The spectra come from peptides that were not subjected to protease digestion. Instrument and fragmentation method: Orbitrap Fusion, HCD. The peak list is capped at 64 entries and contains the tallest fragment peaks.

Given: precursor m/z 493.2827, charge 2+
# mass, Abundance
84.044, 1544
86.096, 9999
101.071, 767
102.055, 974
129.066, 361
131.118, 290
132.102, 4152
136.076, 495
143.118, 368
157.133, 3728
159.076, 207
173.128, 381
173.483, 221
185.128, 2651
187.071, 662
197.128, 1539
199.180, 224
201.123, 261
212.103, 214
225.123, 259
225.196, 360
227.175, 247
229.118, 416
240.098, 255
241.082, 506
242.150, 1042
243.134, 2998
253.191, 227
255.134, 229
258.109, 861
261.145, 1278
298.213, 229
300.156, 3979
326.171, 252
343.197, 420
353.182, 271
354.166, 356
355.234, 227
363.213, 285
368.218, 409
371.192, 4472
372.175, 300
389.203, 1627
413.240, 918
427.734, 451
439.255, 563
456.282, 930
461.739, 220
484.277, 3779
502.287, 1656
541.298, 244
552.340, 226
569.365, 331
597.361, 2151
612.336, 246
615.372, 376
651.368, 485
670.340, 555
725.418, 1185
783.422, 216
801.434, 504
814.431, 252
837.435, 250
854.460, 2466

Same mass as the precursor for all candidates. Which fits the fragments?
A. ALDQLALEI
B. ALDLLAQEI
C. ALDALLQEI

C; ALDALLQEI. The matched b and y ions number 9 for A, 10 for B and 13 for C.

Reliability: 0.99
Peak annotations: 86.096 (imm. L/I), 371.192 (b4), 132.102 (y1), 300.156 (b3), 484.277 (b5), 157.133 (a2), 243.134 (y2-18), 185.128 (b2), 854.460 (b8), 597.361 (b6), 502.287 (y4), 389.203 (y3), 84.044 (imm. E-18), 261.145 (y2), 725.418 (b7), 242.150 (internal-LQ), 102.055 (imm. E), 456.282 (a5), 413.240 (internal-LDAL), 258.109 (internal-QE), 101.071 (imm. Q), 187.071 (internal-DA), 801.434 (y7), 343.197 (a4), 229.118 (internal-LD), 615.372 (y5), 569.365 (a6), 372.175 (y3-17), 353.182 (b4-18), 201.123 (internal-LD-28), 240.098 (internal-QE-18), 837.435 (b8-17), 227.175 (internal-LL), 298.213 (internal-ALL), 355.234 (internal-LLQ), 199.180 (internal-LL-28), 783.422 (y7-18), 159.076 (internal-DA-28)